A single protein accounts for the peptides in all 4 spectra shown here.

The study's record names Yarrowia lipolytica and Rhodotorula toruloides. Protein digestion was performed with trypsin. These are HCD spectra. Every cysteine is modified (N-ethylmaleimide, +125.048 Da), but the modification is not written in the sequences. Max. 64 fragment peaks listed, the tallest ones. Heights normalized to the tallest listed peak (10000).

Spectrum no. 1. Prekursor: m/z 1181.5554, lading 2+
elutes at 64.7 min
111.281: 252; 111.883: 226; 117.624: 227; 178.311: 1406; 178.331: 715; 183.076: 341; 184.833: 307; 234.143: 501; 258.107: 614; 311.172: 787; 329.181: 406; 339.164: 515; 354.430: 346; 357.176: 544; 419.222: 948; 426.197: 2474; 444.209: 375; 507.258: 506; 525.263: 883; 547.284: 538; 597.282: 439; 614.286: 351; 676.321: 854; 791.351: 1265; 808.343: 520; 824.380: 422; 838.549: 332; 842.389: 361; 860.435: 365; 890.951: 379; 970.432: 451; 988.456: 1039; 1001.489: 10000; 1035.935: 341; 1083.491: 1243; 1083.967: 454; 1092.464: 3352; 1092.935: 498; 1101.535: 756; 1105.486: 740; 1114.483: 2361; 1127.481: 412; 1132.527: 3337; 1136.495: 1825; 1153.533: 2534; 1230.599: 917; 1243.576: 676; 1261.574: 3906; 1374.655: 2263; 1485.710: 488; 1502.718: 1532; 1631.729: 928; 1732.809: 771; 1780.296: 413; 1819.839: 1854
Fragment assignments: 234.14 -> y_2 +SK, 419.22 -> y_4 +GQ, 547.28 -> y_5 +Q, 676.32 -> y_6 +E, 791.35 -> y_7 +D, 1001.49 -> y_9 +PL, 1132.53 -> y_10 +M, 1261.57 -> y_11 +E, 1374.66 -> y_12 +I, 1502.72 -> y_13 +Q, 1631.73 -> y_14 +E, 1732.81 -> y_15 +T, 1819.84 -> y_16 +S, 258.11 -> b_3 +EAG, 357.18 -> b_4 +V, 444.21 -> b_5 +S, 988.46 -> b_10, 1101.54 -> b_11 +I, 1230.60 -> b_12 +E, 1243.58 -> y_11-H2O, 1485.71 -> y_13-NH3, 183.08 -> b_2-H2O, 339.16 -> b_4-H2O, 426.20 -> b_5-H2O, 525.26 -> b_6-H2O, 842.39 -> b_9-H2O, 970.43 -> b_10-H2O, 329.18 -> a_4
Likeliest peptide: EAGVSVSTEQIEMPLDEQGQSK
ID confidence: 99%

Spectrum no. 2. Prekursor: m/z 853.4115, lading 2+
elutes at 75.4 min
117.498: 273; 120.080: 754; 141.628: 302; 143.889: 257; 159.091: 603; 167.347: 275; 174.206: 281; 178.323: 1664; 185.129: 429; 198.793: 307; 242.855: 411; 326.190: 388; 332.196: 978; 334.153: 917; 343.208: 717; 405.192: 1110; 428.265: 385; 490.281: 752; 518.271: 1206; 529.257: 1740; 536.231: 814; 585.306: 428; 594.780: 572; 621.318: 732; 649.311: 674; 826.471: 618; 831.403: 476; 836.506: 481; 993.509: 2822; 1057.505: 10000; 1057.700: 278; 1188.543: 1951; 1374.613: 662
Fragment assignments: 343.21 -> y_3 +PAR, 585.31 -> y_5 +NQ, 831.40 -> y_7 +VM[+15.9949], 1057.51 -> y_9 +PE, 529.26 -> y_9 2+, 1188.54 -> y_10 +M, 594.78 -> y_10 2+, 1374.61 -> y_11 +W, 185.13 -> b_2 +IA, 332.20 -> b_3 +F, 518.27 -> b_4 +W, 649.31 -> b_5 +M, 993.51 -> y_9-CH4SO, 490.28 -> a_4, 621.32 -> a_5, 334.15 -> int. FW, 405.19 -> int. AFW, 536.23 -> int. AFWM, 120.08 -> immonium F, 159.09 -> immonium W
Likeliest peptide: IAFWMPEVM[+15.9949]NQPAR
ID confidence: 99%

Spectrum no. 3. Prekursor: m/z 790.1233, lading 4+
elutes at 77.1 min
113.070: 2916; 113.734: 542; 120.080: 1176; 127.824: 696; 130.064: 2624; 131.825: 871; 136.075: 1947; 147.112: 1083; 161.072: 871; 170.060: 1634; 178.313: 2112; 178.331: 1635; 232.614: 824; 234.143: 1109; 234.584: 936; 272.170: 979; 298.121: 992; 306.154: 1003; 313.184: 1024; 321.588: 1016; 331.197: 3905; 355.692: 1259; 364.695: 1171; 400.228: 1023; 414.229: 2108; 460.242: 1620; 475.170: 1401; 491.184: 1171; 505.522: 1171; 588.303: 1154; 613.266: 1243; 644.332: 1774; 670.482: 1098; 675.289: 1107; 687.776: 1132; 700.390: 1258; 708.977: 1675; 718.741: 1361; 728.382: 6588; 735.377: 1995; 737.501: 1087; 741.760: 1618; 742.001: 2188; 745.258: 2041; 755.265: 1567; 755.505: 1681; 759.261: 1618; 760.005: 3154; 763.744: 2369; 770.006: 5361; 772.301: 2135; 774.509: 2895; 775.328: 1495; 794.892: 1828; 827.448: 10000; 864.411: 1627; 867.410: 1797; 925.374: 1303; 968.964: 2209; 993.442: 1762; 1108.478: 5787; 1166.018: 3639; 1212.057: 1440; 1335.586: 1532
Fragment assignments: 147.11 -> y_1 +K, 234.14 -> y_2 +S, 331.20 -> y_3 +P, 460.24 -> y_4 +E, 588.30 -> y_5 +Q, 735.38 -> y_6 +F, 864.41 -> y_7 +E, 993.44 -> y_8 +E, 1108.48 -> y_9 +D, 1335.59 -> y_11 +NL, 1166.02 -> y_20 2+, 728.38 -> b_6, 364.70 -> b_6 2+, 827.45 -> b_7 +V, 414.23 -> b_7 2+, 644.33 -> b_11 2+, 794.89 -> b_14 2+ +VDS, 968.96 -> b_17 2+ +YAN, 1212.06 -> b_21 2+, 313.18 -> y_3-H2O, 306.15 -> b_5-H2O 2+, 355.69 -> b_6-H2O 2+, 867.41 -> b_15-H2O 2+, 700.39 -> a_6, 120.08 -> immonium F, 136.08 -> immonium Y
Likeliest peptide: RHTFSVVPFTDVDSYANLDEEFQEPSK
ID confidence: 99%

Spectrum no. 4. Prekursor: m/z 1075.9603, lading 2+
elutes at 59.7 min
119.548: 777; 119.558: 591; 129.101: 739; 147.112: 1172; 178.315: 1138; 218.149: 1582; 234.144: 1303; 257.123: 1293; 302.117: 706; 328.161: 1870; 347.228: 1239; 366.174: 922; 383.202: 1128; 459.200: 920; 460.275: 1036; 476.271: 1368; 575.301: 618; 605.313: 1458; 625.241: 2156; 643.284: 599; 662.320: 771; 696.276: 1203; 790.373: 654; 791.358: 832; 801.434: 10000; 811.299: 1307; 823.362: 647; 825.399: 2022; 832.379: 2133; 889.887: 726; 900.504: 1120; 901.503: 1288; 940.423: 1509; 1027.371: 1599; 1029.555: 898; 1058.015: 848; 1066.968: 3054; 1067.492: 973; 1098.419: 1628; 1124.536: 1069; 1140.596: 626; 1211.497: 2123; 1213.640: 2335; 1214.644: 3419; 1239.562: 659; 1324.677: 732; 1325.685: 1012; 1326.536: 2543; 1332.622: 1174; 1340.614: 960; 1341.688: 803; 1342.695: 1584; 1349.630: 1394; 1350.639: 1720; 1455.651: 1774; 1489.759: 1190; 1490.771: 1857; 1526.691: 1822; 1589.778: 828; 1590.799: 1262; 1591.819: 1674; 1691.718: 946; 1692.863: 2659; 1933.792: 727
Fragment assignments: 147.11 -> y_1 +K, 218.15 -> y_2 +A, 460.28 -> y_4 +LE, 575.30 -> y_5 +D, 825.40 -> y_7 +YS, 940.42 -> y_8 +D, 1124.54 -> y_10 +AI, 1239.56 -> y_11 +D, 1340.61 -> y_12 +T, 1455.65 -> y_13 +D, 1526.69 -> y_14 +A, 832.38 -> y_15 2+ +H, 889.89 -> y_16 2+ +D, 302.12 -> b_2 +[+42.0106]-MQ, 625.24 -> b_5 +ADH, 696.28 -> b_6 +A, 811.30 -> b_7 +D, 1027.37 -> b_9 +TD, 1098.42 -> b_10 +A, 1211.50 -> b_11 +I, 1326.54 -> b_12 +D, 1933.79 -> b_17, 129.10 -> y_1-H2O, 823.36 -> y_15-H2O 2+, 1066.97 -> parent-H2O 2+
Likeliest peptide: [+42.0106]-MQADHADTDAIDYSDLEAK
ID confidence: 99%
Looks chimeric with: AGQAMTTFQGQQVPVEELSK [z=2] - 234.14 -> y_2, 257.12 -> b_3, 328.16 -> b_4, 347.23 -> y_3, 459.20 -> b_5, 476.27 -> y_4, 605.31 -> y_5, 801.43 -> y_7, 900.50 -> y_8, 1213.64 -> y_11

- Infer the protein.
  Eukaryotic translation initiation factor 3 subunit B (PRT1, A0A0K3CEB3, Rhodotorula toruloides).

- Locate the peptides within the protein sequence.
  MQADHADTDAIDYSDLEAK (1-19), EAGVSVSTEQIEMPLDEQGQSK (59-80), RHTFSVVPFTDVDSYANLDEEFQEPSK (108-134), IAFWMPEVMNQPAR (374-387).

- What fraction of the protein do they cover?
  The protein has 1033 residues and they cover 82 of them (8%).